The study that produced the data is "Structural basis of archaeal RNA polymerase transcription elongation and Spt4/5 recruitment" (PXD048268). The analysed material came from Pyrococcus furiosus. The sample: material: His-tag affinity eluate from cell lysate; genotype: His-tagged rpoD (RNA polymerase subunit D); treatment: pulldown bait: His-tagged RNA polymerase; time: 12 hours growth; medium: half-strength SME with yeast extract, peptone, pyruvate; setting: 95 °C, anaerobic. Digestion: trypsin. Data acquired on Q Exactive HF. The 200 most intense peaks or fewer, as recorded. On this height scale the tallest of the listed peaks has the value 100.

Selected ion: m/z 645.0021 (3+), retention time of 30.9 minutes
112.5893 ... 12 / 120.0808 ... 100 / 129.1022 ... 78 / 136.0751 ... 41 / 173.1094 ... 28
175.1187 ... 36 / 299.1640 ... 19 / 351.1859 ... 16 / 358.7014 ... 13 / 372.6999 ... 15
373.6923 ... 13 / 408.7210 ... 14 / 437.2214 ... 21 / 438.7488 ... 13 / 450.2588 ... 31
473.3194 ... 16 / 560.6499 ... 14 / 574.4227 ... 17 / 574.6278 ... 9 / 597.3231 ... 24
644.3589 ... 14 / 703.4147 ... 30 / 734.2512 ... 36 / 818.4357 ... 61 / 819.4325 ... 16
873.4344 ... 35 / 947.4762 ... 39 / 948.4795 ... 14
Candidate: GRHVFFELEDETGKIR - 99%
Mods: none
Monoisotopic mass: 1931.9854 Da
Precursor mass error: -0.5 ppm
Bonds covered: 10 of 15
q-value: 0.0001
Protein match: tRNA(Ile2) 2-agmatinylcytidine synthetase TiaS (tiaS, A0A5C0XU96)
Residues: 282-297
Order not fixed by the main ion series: G1-H3, E11-T12, G13-I15
Peak assignments: 120.0808 (Imm-F), 175.1187 (y1), 299.1640 (b5²⁺), 351.1859 (b3), 372.6999 (b6²⁺), 437.2214 (b7²⁺), 450.2588 (b4), 473.3194 (y4), 597.3231 (b5), 703.4147 (y6), 818.4357 (y7), 819.4325 (y7 iso1), 873.4344 (b7), 947.4762 (y8), 948.4795 (y8 iso1)